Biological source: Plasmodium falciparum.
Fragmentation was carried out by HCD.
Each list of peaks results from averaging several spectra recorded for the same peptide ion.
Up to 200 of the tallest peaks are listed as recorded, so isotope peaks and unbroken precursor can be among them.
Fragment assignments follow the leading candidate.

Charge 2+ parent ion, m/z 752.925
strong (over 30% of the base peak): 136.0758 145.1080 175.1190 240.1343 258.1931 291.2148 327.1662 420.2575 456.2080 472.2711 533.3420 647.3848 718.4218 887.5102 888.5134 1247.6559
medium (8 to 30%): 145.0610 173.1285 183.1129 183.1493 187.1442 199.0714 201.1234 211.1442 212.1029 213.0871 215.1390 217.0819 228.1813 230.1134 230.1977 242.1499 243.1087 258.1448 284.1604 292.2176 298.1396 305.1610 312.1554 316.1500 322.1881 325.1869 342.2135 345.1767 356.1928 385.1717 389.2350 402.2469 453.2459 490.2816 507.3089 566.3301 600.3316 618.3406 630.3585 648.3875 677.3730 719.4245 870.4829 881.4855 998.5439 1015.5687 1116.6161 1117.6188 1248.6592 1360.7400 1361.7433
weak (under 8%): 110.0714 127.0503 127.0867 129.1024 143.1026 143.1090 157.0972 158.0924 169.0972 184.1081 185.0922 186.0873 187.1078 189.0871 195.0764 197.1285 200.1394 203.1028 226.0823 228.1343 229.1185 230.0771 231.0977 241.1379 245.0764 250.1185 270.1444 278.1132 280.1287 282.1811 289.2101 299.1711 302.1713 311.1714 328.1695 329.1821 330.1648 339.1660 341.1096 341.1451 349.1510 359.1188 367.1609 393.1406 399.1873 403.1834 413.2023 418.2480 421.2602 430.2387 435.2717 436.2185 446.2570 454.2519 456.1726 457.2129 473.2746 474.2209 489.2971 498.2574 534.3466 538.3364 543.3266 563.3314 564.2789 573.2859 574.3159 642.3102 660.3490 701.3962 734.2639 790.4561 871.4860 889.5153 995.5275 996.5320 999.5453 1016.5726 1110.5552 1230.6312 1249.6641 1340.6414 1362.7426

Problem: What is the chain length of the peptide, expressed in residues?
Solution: 11 amino acid residues.

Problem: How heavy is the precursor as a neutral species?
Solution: Take the m/z, subtract 1.00728, multiply what remains by 2, and you get 1503.835 Da.

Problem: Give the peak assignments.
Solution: y1 +R 175.1190, y2 +F 322.1881, y3 +I 435.2717, y4 +Q 563.3314, y5 +N 677.3730, y6 +I 790.4561, y7 +P 887.5102, y8 +Q 1015.5687, y9 +T 1116.6161, y10 +M 1247.6559, b1 +[iTRAQ4plex]-I 258.1931, b2 +M 389.2350, b3 +T 490.2816, b4 +Q 618.3406, y1-NH3 158.0924, y2-NH3 305.1610, y3-NH3 418.2480, y5-NH3 660.3490, y7-NH3 870.4829, y8-NH3 998.5439, y10-NH3 1230.6312, b3-H2O 472.2711, b4-H2O 600.3316, a1 230.1977, PIN internal 325.1869, TQP internal 327.1662, INQ internal 356.1928, QPIN internal 453.2459, PINQI internal 566.3301, intact tag 145.1080, TQP internal isotope 328.1695, QPIN internal isotope 454.2519, b3-H2O isotope 473.2746, y7-NH3 isotope 871.4860, y7 isotope 888.5134, y7 2nd isotope 889.5153, y8-NH3 isotope 999.5453, y8 isotope 1016.5726, y9 isotope 1117.6188, y10 isotope 1248.6592, y10 2nd isotope 1249.6641

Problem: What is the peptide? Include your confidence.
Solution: [iTRAQ4plex]-IMTQPINQIFR
How sure: confident

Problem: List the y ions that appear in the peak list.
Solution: y1, y2, y3, y4, y5, y6, y7, y8, y9 and y10.

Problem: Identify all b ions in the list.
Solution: b1, b2, b3 and b4.